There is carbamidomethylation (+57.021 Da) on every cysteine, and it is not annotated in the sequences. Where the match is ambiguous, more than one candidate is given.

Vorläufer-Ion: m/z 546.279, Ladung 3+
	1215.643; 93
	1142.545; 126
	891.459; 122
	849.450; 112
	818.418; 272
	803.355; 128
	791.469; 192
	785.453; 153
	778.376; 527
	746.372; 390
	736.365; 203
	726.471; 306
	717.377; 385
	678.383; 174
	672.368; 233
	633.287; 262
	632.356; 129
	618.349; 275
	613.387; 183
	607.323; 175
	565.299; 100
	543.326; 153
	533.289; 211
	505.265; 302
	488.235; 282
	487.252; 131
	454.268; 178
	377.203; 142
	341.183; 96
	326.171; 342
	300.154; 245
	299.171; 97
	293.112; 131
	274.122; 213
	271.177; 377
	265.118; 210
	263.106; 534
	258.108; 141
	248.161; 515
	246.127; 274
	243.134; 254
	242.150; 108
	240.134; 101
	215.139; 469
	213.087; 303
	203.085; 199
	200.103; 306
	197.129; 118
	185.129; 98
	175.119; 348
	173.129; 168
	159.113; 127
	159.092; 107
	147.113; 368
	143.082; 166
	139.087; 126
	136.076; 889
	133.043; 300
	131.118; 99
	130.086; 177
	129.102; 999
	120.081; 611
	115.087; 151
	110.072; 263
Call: YEKPDILCIQETK
How sure: very high, 99%
Competing matches: none
Modifications: only the fixed ones
Molecular formula: C72H117N17O24S
Explained intensity: 42%
Ion assignments: 129.102 (y(1)-H2O), 130.086 (y(1)-NH3), 133.043 (immonium C(cam)), 136.076 (immonium Y), 147.113 (y(1)), 248.161 (y(2)), 265.118 (a(2)), 293.112 (b(2)), 326.171 (internal PDI), 341.183 (internal KPD), 377.203 (y(3)), 454.268 (internal KPDI), 487.252 (y(4)-H2O), 488.235 (y(4)-NH3), 505.265 (y(4)), 618.349 (y(5)), 633.287 (b(5)), 746.372 (b(6)), 778.376 (y(6)), 891.459 (y(7))

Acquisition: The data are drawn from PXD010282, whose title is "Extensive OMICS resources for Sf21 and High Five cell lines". Species listed for the study: Spodoptera frugiperda and Trichoplusia ni. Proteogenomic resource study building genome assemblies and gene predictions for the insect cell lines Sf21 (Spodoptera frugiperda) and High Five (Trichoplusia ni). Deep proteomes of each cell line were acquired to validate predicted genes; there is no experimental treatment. Conditions of this sample: strain: Sf21; material: cells; extract: tryptic peptides, high pH reversed-phase prefractionated; method: MaxQuant Andromeda peak list, HCD FTMS. Digestion was done with trypsin. Fragment peaks have been charge-reduced to 1+ wherever their charge could be determined.